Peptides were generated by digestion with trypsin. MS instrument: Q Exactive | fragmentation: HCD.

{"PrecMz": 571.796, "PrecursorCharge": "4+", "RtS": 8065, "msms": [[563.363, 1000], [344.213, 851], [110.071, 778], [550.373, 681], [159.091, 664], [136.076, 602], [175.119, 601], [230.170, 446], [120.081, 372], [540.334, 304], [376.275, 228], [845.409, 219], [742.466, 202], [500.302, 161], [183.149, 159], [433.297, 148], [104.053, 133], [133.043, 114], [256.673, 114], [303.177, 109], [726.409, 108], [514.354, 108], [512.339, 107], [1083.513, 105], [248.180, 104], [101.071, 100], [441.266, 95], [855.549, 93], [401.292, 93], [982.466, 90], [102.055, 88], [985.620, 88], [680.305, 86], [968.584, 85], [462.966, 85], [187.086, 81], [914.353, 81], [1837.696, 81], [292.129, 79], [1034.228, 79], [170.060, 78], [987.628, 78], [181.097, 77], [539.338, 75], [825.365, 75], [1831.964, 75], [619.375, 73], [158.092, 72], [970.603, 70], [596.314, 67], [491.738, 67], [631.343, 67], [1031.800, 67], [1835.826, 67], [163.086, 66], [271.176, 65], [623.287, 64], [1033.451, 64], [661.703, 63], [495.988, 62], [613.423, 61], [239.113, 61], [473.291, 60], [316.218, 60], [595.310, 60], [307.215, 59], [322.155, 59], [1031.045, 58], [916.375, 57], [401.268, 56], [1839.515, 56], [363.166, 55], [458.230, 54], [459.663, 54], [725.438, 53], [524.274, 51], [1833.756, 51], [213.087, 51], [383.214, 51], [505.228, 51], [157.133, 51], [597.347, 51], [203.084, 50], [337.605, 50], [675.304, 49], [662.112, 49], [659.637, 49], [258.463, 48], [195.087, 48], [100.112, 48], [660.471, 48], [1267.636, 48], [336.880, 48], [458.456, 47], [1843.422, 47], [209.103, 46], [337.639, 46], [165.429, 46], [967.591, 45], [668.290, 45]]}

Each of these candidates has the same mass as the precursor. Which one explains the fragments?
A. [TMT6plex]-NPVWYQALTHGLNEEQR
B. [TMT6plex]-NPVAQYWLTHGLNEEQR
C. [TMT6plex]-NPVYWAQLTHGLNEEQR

A, i.e. [TMT6plex]-NPVWYQALTHGLNEEQR. Matched b and y ions by option: 12 for A, 10 for B and 10 for C.

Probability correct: 99%
Fragment annotation:
101.071 Q immonium
102.055 E immonium
110.071 H immonium
136.076 Y immonium
158.092 y(1)-NH3
159.091 W immonium
175.119 y(1)
230.170 whole tag
303.177 y(2)
316.218 a(1)
344.213 b(1)
363.166 int. YQA
441.266 b(2)
491.738 y(8)²⁺
512.339 a(3)
540.334 b(3)
675.304 y(5)
726.409 b(4)
845.409 y(7)
982.466 y(8)
1083.513 y(9)
1267.636 y(11)